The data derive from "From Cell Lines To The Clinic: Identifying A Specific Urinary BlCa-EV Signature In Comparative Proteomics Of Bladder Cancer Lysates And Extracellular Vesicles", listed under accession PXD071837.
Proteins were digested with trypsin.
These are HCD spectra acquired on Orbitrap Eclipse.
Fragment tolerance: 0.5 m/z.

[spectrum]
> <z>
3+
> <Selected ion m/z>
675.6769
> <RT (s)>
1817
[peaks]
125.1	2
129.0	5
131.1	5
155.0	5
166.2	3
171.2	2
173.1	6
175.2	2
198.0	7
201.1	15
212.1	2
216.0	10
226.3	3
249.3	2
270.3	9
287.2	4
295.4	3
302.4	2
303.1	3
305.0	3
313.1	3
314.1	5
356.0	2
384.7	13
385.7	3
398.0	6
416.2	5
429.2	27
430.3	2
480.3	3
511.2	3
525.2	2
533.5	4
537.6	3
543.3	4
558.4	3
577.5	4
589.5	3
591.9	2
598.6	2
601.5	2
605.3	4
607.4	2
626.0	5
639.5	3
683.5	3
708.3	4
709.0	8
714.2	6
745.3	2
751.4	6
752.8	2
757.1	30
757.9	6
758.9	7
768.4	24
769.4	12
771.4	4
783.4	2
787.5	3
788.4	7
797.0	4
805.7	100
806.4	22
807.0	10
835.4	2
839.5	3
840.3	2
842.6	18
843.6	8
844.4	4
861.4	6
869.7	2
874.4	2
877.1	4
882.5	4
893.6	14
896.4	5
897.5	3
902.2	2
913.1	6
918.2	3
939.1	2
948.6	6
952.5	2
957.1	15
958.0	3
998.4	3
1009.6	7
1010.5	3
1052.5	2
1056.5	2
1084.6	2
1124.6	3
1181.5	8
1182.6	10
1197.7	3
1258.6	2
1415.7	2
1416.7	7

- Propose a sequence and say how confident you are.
  - LSSQPPPHGDLGAPQNPNAK, probability 0.99

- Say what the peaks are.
  173.1  a2
201.1  b2
270.3  b3-H2O
384.7  y7 2+
416.2  b4
429.2  y4
430.3  y4 M+1
525.2  y5-H2O
543.3  y5
751.4  y7-NH3
757.1  y15 2+
768.4  y7
769.4  y7 M+1
805.7  y16 2+
839.5  y8
840.3  y8 M+1
896.4  y9
897.5  y9 M+1
913.1  y18 2+
1009.6  y10
1010.5  y10 M+1
1124.6  y11
1181.5  y12
1415.7  y14

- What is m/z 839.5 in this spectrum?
  m/z 839.5, ion y8, the last 8 residues (APQNPNAK), charge 1+.